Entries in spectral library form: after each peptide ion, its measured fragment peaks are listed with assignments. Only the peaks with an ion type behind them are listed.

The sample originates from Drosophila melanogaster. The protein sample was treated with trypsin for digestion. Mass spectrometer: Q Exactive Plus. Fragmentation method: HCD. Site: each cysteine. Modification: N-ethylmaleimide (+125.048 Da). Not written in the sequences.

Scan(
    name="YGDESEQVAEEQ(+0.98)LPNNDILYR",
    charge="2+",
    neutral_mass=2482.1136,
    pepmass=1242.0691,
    productMz=np.array([1931.935, 1802.893, 1785.877, 1674.839, 1575.765, 1559.752, 1558.743, 1557.765, 1504.730, 1479.622, 1461.604, 1375.688, 1366.526, 1357.677, 1246.641, 1237.487, 1233.557, 1233.070, 1229.625, 1117.602, 1108.447, 1090.435, 1004.516, 987.487, 979.400, 908.366, 893.442, 890.353, 880.370, 809.291, 793.423, 791.283, 681.237, 679.379, 663.229, 564.350, 534.182, 465.162, 451.267, 338.184, 228.134, 175.119]),
    rel_int=np.array([4, 5, 3, 18, 50, 3, 2, 2, 22, 15, 5, 23, 11, 2, 15, 3, 6, 3, 4, 22, 7, 3, 100, 2, 7, 17, 2, 5, 2, 10, 5, 2, 5, 4, 2, 8, 3, 6, 12, 9, 2, 9]),
    label=["y16", "y15", "y15-NH3", "y14", "y13", "y13-NH3 isotope", "y13-NH3", "y13-H2O", "y12", "b13", "b13-H2O", "y11", "b12", "y11-H2O", "y10", "b11", "p-NH3²⁺", "p-H2O²⁺", "y10-NH3", "y9", "b10", "b10-H2O", "y8", "y8-NH3", "b9", "b8", "y15-NH3²⁺", "b8-H2O", "a8", "b7", "y6", "b7-H2O", "b6", "y5", "b6-H2O", "y4", "b5-H2O", "b4", "y3", "y2", "internal QV", "y1"]
)
Match confidence: 99%

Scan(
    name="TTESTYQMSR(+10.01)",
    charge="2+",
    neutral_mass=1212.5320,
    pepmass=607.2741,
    productMz=np.array([1112.490, 1011.445, 993.433, 882.402, 864.390, 795.370, 694.322, 598.266, 556.750, 547.745, 531.259, 514.234, 502.215, 419.178, 403.200, 401.167, 398.189, 389.183, 347.664, 332.145, 318.130, 314.135, 300.120, 292.129, 272.159, 231.098, 217.082, 213.087, 203.103, 199.072, 189.087, 185.127, 185.092, 175.108, 171.077, 136.076, 102.056, 101.072, 84.045]),
    rel_int=np.array([5, 100, 12, 100, 5, 40, 40, 4, 2, 6, 34, 3, 4, 3, 24, 6, 3, 5, 2, 6, 3, 31, 6, 3, 20, 12, 5, 5, 78, 3, 3, 11, 67, 79, 3, 11, 15, 3, 7]),
    label=["y9", "y8", "y8-H2O", "y7", "y7-H2O", "y6", "y5", "p-H2O²⁺", "y9²⁺", "y9-H2O²⁺", "y4", "y4-NH3", "b5-H2O", "b4", "y3", "b4-H2O", "y6²⁺", "y6-H2O²⁺", "y5²⁺", "b3", "internal TES", "b3-H2O", "internal TES-H2O", "internal YQ", "y2", "internal TE", "internal ES", "internal TE-H2O", "b2", "internal ES-H2O", "internal ST", "y1", "b2-H2O", "a2", "internal ST-H2O", "Y immonium", "E immonium", "Q immonium", "E-H2O immonium"]
)
Match confidence: 99%